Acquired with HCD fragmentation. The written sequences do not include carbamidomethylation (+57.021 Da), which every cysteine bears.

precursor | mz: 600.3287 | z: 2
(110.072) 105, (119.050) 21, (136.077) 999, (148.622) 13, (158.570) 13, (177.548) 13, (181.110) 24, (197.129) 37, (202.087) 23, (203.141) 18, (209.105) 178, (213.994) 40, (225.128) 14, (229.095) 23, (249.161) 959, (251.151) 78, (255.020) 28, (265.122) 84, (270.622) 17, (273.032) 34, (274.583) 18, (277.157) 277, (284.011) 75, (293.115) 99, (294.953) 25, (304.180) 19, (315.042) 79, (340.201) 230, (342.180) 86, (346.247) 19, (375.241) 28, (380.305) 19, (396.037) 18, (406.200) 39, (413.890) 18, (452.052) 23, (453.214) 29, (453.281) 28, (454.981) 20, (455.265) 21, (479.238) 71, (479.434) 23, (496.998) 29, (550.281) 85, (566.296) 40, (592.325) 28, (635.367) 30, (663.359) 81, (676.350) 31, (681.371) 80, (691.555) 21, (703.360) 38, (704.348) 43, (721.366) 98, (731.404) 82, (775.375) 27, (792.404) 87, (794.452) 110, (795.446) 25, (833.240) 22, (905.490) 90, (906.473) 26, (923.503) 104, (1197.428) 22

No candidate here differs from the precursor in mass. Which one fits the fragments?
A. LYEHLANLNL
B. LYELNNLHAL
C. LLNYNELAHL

The answer is B. How many b and y ions does each candidate match? 4 for A, 8 for B and 2 for C.

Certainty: almost certain, 99%
Peaks accounted for: immonium H = 110.072, immonium Y = 136.077, int HA-28 = 181.110, y2 = 203.141, int HA = 209.105, int NN = 229.095, a2 = 249.161, int LH = 251.151, int YE-28 = 265.122, b2 = 277.157, int YE = 293.115, y3 = 340.201, int LNN = 342.180, b3 = 406.200, y4 = 453.281, int LNNL = 455.265, int NNLH = 479.238, y6 = 681.371, y7 = 794.452, y8-18 = 905.490, y8-17 = 906.473, y8 = 923.503